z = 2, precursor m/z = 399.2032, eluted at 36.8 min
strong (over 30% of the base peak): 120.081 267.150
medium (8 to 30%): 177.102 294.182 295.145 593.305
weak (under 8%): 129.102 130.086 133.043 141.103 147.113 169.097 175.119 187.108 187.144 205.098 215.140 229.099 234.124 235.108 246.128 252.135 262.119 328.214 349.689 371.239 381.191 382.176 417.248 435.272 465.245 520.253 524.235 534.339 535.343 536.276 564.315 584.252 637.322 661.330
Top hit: GFGAGNFK (confident, 98%)
Backbone bonds with an ion: 5 of 7; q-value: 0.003; Cleavage: one end was not made by the enzyme; Order not fixed by the main ion series: G1-F2, G5-N6
Labelled peaks: 120.08 -> imm. F; 129.10 -> y1-H2O; 130.09 -> y1-NH3; 147.11 -> y1; 177.10 -> a2; 205.10 -> b2; 234.12 -> a3; 262.12 -> b3; 294.18 -> y2; 465.25 -> y4; 593.31 -> y6

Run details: Sample: Danio rerio. Sample details: material: gut; genotype: wild type. Enzymatic digestion was performed using trypsin. The spectra come from Orbitrap Exploris 480, and fragmentation was by HCD.